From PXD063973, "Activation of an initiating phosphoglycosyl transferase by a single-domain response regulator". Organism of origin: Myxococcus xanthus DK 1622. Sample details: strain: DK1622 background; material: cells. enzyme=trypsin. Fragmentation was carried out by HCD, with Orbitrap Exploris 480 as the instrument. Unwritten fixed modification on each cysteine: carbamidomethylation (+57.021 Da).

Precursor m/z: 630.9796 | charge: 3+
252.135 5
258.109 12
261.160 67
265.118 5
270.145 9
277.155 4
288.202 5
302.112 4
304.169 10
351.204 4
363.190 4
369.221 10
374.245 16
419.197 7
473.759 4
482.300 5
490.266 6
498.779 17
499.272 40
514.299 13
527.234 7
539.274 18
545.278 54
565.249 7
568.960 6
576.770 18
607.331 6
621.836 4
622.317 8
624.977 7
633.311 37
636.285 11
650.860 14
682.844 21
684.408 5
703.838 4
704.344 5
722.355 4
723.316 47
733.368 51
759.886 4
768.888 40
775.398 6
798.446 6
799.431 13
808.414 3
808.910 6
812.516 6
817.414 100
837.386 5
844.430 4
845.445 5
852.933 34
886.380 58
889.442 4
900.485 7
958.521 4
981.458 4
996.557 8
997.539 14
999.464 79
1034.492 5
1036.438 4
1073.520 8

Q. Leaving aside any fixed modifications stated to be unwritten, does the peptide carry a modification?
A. The answer is no.

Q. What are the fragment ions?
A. 607.331 -> y4; 304.169 -> y4++; 722.355 -> y5; 837.386 -> y6; 419.197 -> y6++; 527.234 -> y8++; 576.770 -> y9++; 633.311 -> y10++; 682.844 -> y11++; 733.368 -> y12++; 768.888 -> y13++; 817.414 -> y14++; 545.278 -> y14+++; 852.933 -> y15++; 568.960 -> y15+++; 258.109 -> b3; 704.344 -> y5-H2O; 1036.438 -> y8-NH3; 759.886 -> y13-H2O++; 808.414 -> y14-H2O++; 624.977 -> prec-H2O+++; 252.135 -> PAT-H2O internal; 270.145 -> PAT internal; 482.300 -> PATVL internal; 808.910 -> y14-H2O++ 13C

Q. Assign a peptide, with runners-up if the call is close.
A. GEAPATVLVTDDDERFR 0.99